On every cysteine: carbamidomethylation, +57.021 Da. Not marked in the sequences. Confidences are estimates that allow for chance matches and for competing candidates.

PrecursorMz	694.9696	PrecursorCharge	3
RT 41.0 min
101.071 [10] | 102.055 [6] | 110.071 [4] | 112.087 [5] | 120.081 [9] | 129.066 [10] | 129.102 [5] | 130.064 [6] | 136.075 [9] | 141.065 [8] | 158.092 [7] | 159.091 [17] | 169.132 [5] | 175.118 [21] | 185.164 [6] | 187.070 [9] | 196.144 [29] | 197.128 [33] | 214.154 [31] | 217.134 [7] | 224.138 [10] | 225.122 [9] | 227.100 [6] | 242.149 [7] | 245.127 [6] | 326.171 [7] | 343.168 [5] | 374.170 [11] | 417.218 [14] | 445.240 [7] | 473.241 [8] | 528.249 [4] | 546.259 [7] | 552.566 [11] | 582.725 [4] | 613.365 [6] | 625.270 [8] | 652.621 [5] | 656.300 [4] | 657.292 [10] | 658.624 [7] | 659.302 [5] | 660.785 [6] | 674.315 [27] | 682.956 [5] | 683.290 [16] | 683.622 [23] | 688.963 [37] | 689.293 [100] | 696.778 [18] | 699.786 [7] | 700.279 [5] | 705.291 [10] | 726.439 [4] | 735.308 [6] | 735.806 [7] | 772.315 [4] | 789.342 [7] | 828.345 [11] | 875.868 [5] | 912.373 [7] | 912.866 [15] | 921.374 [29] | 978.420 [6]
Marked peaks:
| m/z | ion |
|---|---|
| 101.07 | a1 |
| 102.06 | immonium E |
| 112.09 | immonium R-NH3 |
| 129.07 | int(AG) |
| 158.09 | y1-NH3 |
| 159.09 | immonium W |
| 175.12 | y1 |
| 187.07 | int(GE) |
| 214.15 | a2 |
| 224.14 | b2-H2O |
| 225.12 | b2-NH3 |
| 242.15 | b2 |
| 343.17 | y3-NH3 |
| 417.22 | y4 |
| 528.25 | y5-H2O |
| 546.26 | y5 |
| 656.30 | y6-H2O |
| 657.29 | y6-NH3 |
| 674.32 | y6 |
| 688.96 | parent-H2O+++ |
| 689.29 | parent-NH3+++ |
| 699.79 | y12++ |
| 735.31 | y13++ |
| 735.81 | y13++ isotope |
| 828.35 | y14++ |
| 912.37 | y16-H2O++ |
| 912.87 | y16-NH3++ |
| 921.37 | y16++ |
Leading candidate: QLGEWAGLCQLDQEGNAR with a calcium ion in place of two protons (+37.947 Da); the site is not settled
Reliability: 0.40
Lower-ranked matches: none close
Precursor neutral mass: 2081.887 Da

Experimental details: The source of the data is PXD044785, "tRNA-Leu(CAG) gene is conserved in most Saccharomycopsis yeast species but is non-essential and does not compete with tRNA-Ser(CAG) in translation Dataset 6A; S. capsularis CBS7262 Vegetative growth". The sample analysed here came from Saccharomycopsis capsularis. Sample conditions: strain: CBS7262; material: cells; time: vegetative growth, 3 days; medium: YPD agar. Peptides were generated by digestion with trypsin. The spectra come from Q Exactive, and fragmentation was by HCD.